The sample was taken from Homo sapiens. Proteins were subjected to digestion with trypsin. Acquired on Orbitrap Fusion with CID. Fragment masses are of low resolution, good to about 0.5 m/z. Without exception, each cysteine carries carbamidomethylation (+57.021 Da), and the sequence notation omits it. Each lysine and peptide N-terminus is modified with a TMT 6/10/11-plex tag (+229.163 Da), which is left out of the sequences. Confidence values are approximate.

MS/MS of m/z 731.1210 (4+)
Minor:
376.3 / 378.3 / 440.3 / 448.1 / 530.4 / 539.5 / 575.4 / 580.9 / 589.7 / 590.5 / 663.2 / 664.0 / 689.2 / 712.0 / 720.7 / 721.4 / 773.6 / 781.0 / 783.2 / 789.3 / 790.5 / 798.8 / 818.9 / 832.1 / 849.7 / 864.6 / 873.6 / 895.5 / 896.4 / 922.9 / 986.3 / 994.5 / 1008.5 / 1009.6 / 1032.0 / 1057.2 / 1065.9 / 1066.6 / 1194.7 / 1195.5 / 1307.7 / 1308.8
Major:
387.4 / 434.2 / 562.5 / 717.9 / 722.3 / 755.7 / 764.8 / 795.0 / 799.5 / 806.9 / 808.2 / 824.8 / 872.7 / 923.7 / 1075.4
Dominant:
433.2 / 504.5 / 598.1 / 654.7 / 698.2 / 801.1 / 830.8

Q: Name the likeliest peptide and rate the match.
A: PIGPDDAIDALSSDFTCGSPTAAGK (almost certain, 99%)

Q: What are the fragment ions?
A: {"y1+": 376.3, "y6++": 387.4, "y2+": 433.2, "y2+ M+1": 434.2, "b2+": 440.3, "y3+": 504.5, "y9++": 539.5, "y4+": 575.4, "b10++": 598.1, "b11++": 654.7, "b12-H2O++": 689.2, "b12++": 698.2, "y12-H2O++": 712.0, "y6-H2O+ or y13-H2O++": 755.7, "y13++": 764.8, "y6+": 773.6, "y14++": 808.2, "y15++": 864.6, "b15++": 872.7, "b7+": 895.5, "b7+ M+1": 896.4, "b19++": 1075.4, "b10+": 1194.7, "b10+ M+1": 1195.5, "b11+ or y11-H2O+": 1307.7}

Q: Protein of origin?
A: Calpastatin (CAST, P20810), residues 225 to 249.